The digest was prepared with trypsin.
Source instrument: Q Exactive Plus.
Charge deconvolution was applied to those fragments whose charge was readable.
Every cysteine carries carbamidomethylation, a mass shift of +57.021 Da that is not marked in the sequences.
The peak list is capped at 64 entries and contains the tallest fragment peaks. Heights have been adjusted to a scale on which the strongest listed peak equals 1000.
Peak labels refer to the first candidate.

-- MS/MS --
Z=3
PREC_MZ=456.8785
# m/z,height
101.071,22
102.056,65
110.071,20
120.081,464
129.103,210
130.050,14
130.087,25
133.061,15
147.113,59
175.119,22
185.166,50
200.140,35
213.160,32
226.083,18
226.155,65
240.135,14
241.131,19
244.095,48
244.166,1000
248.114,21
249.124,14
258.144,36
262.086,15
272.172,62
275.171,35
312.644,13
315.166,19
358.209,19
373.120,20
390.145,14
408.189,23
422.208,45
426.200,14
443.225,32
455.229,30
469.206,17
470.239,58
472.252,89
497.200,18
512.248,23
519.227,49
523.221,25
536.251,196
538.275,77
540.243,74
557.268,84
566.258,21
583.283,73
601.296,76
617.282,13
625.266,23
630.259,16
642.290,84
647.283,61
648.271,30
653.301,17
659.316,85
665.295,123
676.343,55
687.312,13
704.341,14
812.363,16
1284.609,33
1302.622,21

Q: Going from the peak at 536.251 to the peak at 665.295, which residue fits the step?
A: The peaks are 129.044 apart, matching glutamate (E) with residue mass 129.043.

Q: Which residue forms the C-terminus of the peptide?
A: Lysine, written K.

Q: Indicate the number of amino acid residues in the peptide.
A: It contains 11 residues.

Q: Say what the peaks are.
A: 120.081 Imm-F, 129.103 y1-H2O, 536.251 y4, 665.295 y5, 472.252 y4-CH4SO, 557.268 b5, 601.296 y5-CH4SO, 540.243 b5-NH3, 102.056 Imm-E, 647.283 y5-H2O, 147.113 y1, 676.343 a6, 519.227 y4-NH3, 422.208 y3, 258.144 y2-NH3, 275.171 y2, 200.140 b2, 443.225 b4, 648.271 y5-NH3, 130.087 y1-NH3, 408.189 b7-H2O(2+), 101.071 Imm-Q, 358.209 y3-CH4SO, 315.166 b3, 812.363 y6, 426.200 b4-NH3, 390.145 int NM[+15.9949]Q, 704.341 b6, 687.312 b6-NH3

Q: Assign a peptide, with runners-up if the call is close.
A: AKDQNFENM[+15.9949]QK (high, 99%)